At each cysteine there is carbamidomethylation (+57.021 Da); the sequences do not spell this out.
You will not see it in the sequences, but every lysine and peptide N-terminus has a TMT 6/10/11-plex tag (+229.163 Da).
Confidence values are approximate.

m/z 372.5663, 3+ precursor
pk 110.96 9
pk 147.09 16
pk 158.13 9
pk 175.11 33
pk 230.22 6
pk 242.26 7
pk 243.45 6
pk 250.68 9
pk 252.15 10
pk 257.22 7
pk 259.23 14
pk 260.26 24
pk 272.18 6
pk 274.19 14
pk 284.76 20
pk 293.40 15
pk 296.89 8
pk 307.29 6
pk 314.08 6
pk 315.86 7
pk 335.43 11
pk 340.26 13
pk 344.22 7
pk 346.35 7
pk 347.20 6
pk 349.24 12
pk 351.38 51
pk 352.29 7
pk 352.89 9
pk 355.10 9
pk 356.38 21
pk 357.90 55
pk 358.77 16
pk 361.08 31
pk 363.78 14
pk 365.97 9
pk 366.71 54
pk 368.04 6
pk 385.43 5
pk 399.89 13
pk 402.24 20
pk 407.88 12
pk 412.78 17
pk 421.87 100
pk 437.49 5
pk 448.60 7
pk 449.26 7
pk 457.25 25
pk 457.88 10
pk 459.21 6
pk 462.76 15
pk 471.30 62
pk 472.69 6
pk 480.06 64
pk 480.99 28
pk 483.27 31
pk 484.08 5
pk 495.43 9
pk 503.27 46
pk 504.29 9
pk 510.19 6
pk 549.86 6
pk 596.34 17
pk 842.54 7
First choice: RGGITQVR (prob. 99%)
Chemical formula: C44[13C]4H87N16[15N]O13
Error: -0.3 ppm
Backbone bonds with an ion: 6 of 7
Taxon: Paratrimastix pyriformis
Observed mass: 1114.677 Da
Marked peaks: 158.13 y1-NH3, 175.11 y1, 250.68 b3++, 252.15 y4++, 257.22 y2-NH3, 274.19 y2, 307.29 b4++, 357.90 b5++, 365.97 y7++, 366.71 prec-H2O+++, 402.24 y3, 412.78 b6-H2O++, 421.87 b6++, 471.30 b7++, 483.27 b3-NH3, 484.08 b3-NH3 13C, 503.27 y4, 504.29 y4 13C, 842.54 b6

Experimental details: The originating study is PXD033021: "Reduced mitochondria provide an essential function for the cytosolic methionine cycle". Sample organism: Paratrimastix pyriformis. Sample conditions: material: cells; tmt channels: differential centrifugation subcellular fractions (LOPIT). The proteins were cleaved with trypsin. Instrument used: Orbitrap Fusion. Fragmentation used: CID. MS2 resolution: low (0.5 m/z tolerance).